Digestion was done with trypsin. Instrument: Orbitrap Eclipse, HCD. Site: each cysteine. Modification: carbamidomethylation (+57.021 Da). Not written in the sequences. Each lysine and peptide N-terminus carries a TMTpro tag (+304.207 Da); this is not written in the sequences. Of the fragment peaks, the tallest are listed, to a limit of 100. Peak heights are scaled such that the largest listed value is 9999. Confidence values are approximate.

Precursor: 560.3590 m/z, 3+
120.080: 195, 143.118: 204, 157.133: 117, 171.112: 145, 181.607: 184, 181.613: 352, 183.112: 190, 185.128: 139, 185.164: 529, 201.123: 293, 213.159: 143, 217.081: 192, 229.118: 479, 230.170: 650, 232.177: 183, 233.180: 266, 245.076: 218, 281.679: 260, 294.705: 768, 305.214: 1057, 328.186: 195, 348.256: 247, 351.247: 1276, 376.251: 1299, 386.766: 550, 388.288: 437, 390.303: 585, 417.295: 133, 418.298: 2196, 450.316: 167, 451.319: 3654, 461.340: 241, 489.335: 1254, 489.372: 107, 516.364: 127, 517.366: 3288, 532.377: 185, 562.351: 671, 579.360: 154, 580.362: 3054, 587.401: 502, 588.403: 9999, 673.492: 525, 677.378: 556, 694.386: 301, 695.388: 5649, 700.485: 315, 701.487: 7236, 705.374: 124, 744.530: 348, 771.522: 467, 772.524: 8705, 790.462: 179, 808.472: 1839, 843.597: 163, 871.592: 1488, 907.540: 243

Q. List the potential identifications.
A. LVALAVIDEK
Assignment confidence: 0.99

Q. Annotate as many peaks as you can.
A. 143.118 -> int. VA-CO, 157.133 -> int. AL-CO, 171.112 -> int. VA, 185.128 -> int. AL, 185.164 -> int. VI-CO, 201.123 -> int. ID-CO, 213.159 -> int. VI, 217.081 -> int. DE-CO, 229.118 -> int. ID, 245.076 -> int. DE, 281.679 -> y2-H2O++, 305.214 -> intact tag, 328.186 -> int. VID, 390.303 -> a1, 418.298 -> b1, 451.319 -> y1, 489.372 -> a2, 517.366 -> b2, 562.351 -> y2-H2O, 580.362 -> y2, 588.403 -> b3, 673.492 -> a4, 677.378 -> y3-H2O, 695.388 -> y3, 701.487 -> b4, 744.530 -> a5, 772.524 -> b5, 790.462 -> y4-H2O, 808.472 -> y4, 843.597 -> a6, 871.592 -> b6, 907.540 -> y5

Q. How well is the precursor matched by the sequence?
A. Using the theoretical m/z of 560.3581, one obtains an error of +1.5 ppm.